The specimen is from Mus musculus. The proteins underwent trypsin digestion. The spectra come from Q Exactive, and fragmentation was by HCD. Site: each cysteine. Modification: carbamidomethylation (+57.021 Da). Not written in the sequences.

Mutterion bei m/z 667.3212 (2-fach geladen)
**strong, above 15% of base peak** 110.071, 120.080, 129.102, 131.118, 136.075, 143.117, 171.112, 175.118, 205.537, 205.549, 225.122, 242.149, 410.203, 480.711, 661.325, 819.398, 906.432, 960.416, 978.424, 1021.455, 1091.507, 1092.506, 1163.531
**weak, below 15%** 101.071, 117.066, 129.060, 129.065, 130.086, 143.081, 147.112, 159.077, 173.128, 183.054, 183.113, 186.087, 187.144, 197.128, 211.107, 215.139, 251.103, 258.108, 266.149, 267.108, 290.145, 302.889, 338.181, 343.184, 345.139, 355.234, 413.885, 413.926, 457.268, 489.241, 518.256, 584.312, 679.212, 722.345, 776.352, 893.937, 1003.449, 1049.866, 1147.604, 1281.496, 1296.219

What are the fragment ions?
| m/z | ion |
|---|---|
| 175.118 | y1 |
| 290.145 | y2 |
| 518.256 | y4 |
| 722.345 | y6 |
| 819.398 | y7 |
| 410.203 | y7++ |
| 906.432 | y8 |
| 1021.455 | y9 |
| 1163.531 | y11 |
| 171.112 | b2 |
| 242.149 | b3 |
| 1003.449 | y9-H2O |
| 143.117 | a2 |
| 143.081 | internal AA |
| 258.108 | internal AAD |
| 345.139 | internal AADS |
| 120.080 | imm(F) |

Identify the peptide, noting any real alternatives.
AVAADSPGFVEDR
Est. probability: 0.99